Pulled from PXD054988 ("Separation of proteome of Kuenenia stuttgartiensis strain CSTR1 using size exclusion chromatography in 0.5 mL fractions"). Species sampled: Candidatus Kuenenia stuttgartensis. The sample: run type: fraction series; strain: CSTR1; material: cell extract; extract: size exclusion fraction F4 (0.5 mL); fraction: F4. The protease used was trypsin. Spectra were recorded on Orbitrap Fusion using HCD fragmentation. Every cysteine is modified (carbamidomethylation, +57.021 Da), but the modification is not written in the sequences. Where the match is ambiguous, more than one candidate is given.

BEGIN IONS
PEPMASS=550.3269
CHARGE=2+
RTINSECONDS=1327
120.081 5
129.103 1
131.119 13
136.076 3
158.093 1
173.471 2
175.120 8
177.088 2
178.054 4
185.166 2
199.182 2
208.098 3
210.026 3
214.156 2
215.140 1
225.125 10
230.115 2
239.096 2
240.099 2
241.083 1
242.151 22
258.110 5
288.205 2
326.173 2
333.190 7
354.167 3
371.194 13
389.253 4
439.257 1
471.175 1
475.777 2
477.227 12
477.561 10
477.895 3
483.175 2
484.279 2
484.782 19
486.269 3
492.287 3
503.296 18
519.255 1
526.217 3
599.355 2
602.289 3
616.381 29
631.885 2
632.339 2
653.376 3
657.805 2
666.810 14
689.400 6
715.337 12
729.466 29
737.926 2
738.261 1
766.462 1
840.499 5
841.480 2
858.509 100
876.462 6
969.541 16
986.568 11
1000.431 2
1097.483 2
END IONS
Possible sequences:
- IQEIINTIR: near certain, 99%
Molecular formula: C48H86N14O15
Calculated monoisotopic mass: 1098.6397 Da
Precursor error: -0.4 ppm
Matched intensity: 68%
Bonds covered: 8 of 8
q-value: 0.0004
Source protein: Chromosome partition protein Smc (smc, Q1PZG8)
Position in protein: 465-473
Protein's organism: Kuenenia stuttgartiensis
Order taken from the database: none
Annotated peaks:
- y1, 175.120
- y2, 288.205
- y3, 389.253
- y4, 503.296
- y5, 616.381
- y6, 729.466
- y7, 858.509
- y8, 986.568
- b2, 242.151
- b3, 371.194
- b4, 484.279
- y1-17, 158.093
- y4-17, 486.269
- y5-17, 599.355
- y7-18, 840.499
- y7-17, 841.480
- y8-17, 969.541
- y8-18^2, 484.782
- b2-17, 225.125
- b3-17, 354.167
- a2, 214.156
- TI internal, 215.140
- QE-28 internal, 230.115
- QE-18 internal, 240.099
- QE internal, 258.110